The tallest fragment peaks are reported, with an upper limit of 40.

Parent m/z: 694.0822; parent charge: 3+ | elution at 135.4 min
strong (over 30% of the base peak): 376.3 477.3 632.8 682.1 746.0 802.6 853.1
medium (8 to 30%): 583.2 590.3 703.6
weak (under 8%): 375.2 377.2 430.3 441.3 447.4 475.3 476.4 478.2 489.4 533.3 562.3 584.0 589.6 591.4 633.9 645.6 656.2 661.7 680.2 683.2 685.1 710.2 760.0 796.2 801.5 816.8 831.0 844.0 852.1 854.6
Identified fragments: [(376.3, "y1"), (377.2, "y1 M+1"), (430.3, "b2"), (477.3, "y2"), (478.2, "y2 M+1"), (583.2, "b9++"), (590.3, "y3"), (591.4, "y3 M+1"), (632.8, "b10++"), (703.6, "y4"), (746.0, "b12++"), (802.6, "b13++"), (844.0, "b14-H2O++"), (853.1, "b14++")]
Likeliest peptide: (+229.16)-LSPPPEADEVLIITK(+229.16), 0.99
Modifications: a TMT 6/10/11-plex tag on the N-terminus and a TMT 6/10/11-plex tag on K15
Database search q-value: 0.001
Source protein: Phospholipid-transporting ATPase (PAPYR_2665, A0ABQ8URX3)
Species: Paratrimastix pyriformis
Precursor neutral mass: 2079.225 Da
Order not shown by the fragments: L1-S2, P3-E9

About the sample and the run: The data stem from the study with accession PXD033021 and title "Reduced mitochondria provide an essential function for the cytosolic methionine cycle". The sample was obtained from Paratrimastix pyriformis. Sample details: material: cells; tmt channels: differential centrifugation subcellular fractions (LOPIT). The peptides come from proteins digested with trypsin. Run on Orbitrap Fusion, fragmented with CID. Fragments were measured at unit resolution, so match them within 0.5 m/z.